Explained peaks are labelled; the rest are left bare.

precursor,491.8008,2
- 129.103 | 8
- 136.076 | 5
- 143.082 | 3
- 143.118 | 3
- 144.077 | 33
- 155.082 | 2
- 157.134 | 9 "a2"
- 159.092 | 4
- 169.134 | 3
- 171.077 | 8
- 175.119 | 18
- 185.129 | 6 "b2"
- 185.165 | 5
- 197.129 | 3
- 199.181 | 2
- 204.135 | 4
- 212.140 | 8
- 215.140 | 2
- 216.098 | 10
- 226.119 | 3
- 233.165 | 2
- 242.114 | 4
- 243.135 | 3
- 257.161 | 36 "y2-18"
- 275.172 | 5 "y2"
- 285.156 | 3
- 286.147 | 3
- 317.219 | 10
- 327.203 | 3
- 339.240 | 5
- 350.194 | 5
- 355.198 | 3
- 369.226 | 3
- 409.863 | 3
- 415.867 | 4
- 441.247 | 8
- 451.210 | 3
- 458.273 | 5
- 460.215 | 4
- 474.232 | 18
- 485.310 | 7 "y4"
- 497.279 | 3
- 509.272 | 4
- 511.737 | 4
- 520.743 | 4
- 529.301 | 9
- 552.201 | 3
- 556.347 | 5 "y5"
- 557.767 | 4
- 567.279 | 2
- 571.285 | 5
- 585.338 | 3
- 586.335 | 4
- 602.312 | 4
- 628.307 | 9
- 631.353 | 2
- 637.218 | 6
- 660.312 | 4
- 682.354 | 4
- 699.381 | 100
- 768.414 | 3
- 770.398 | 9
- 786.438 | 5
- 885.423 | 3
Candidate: ALLEAPLKQ
Posterior probability: 50%
Not ruled out: nothing close
Neutral mass: 981.587 Da

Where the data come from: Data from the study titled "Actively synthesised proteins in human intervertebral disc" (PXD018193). This one is from Homo sapiens. Sample details: material: nucleus pulposus; treatment: ex vivo explant culture with heavy arginine and lysine in hypoxia (1% oxygen); time: 7 days; medium: arginine- and lysine-free alpha-MEM with 10% dialysed FBS, Arg6 and Lys4. Cleaved with trypsin. Peptides were fragmented with HCD and the spectra were recorded on Orbitrap Fusion Lumos.